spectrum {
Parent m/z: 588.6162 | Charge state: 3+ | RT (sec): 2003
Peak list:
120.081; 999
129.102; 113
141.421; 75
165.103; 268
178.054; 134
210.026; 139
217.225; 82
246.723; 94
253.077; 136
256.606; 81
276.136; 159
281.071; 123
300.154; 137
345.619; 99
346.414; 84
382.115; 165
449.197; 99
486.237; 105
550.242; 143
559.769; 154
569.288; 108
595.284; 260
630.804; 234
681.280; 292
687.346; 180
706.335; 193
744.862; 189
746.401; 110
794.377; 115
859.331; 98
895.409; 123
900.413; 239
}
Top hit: FQDLAAFAGHHEHQR
Assignment confidence: 99%
Theoretical neutral mass: 1762.8288 Da | Mass error: -1.1 ppm | Matched intensity: 53% | Backbone bonds with an ion: 9 of 14 | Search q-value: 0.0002
Fragment assignments:
569.29,y4+
706.34,y5+
900.41,y7+
486.24,y8++
559.77,y9++
595.28,y10++
630.80,y11++
687.35,y12++
744.86,y13++
276.14,b2+
300.15,int DLA
120.08,imm(F)

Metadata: The protease here was trypsin. Which instrument and fragmentation? Q Exactive and HCD.